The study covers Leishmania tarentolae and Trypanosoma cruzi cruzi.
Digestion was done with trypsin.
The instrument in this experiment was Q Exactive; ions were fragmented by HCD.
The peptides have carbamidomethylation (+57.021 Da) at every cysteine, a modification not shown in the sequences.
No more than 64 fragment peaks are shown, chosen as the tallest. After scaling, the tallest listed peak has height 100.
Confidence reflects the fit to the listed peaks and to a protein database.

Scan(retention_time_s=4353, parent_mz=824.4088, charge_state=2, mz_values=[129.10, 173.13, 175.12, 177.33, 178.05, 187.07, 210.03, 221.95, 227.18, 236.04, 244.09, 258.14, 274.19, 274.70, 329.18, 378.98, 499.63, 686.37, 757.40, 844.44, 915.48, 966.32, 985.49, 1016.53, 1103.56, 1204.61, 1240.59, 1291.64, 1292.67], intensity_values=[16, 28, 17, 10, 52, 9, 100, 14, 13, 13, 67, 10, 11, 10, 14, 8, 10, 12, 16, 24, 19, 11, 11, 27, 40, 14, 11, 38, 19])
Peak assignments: y1 +R = 175.12, y2 +V = 274.19, y6 = 686.37, y7 +A = 757.40, y8 +S = 844.44, y9 +A = 915.48, y10 +T = 1016.53, y11 +S = 1103.56, y12 +T = 1204.61, y13 +S = 1291.64, b2 +DA = 187.07, b3 +G = 244.09, GLS internal = 258.14, AGLS internal = 329.18
Best match: DAGLSTSTASAGHAFVR (99%)
Modifications: none; Calculated mass: 1646.8012 Da; Mass error: +1.1 ppm; Bonds covered: 12 of 16; Protein's organism: Leishmania tarentolae; Measured neutral mass: 1646.803 Da; Residues whose order the peaks leave open: D1-A2, G12-F15